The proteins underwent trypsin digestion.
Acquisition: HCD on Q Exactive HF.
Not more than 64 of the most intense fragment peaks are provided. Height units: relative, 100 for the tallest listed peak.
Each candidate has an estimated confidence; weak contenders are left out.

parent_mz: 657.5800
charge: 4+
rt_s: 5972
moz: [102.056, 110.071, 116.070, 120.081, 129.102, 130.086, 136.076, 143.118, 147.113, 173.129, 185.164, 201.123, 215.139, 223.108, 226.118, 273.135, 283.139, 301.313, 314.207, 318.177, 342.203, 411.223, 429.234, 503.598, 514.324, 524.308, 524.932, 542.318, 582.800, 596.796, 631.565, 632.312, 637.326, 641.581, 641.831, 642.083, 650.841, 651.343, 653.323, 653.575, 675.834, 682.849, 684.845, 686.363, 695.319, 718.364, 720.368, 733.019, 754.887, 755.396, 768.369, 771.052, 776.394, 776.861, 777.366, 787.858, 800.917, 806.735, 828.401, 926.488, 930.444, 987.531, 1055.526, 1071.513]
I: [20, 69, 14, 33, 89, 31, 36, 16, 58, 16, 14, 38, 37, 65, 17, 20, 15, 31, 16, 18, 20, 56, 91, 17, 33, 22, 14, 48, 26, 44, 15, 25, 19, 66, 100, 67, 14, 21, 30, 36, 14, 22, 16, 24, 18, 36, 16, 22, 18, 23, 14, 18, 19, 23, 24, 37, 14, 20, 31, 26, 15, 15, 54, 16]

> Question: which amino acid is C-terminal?
Lysine [K].

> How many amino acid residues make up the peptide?
Residues: 22.

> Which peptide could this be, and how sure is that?
NWIRNIEEHASSDVERM(ox)ILGNK
Match confidence: very strong, 99%
Alternatives: none in contention

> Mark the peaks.
147.113 → y1
318.177 → y3
682.849 → y12(2+)
718.364 → y13(2+)
524.932 → y14(3+)
776.394 → y20(3+)
926.488 → b7
1055.526 → b8
596.796 → b9(2+)
632.312 → b10(2+)
675.834 → b11(2+)
776.861 → b13(2+)
695.319 → b17(3+)
733.019 → b18(3+)
129.102 → y1-18
130.086 → y1-17
686.363 → y13-64(2+)
273.135 → a2
641.581 → p-64(4+)
653.323 → p-17(4+)
102.056 → imm E
110.071 → imm H
641.831 → p-64(4+) iso1
642.083 → p-64(4+) iso2
653.575 → p-17(4+) iso1
777.366 → b13(2+) iso1

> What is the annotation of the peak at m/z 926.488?
Peak at m/z 926.488, assigned b7: the first 7 residues (NWIRNIE), charge 1+.

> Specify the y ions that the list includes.
y1, y3, y12, y13, y14 and y20.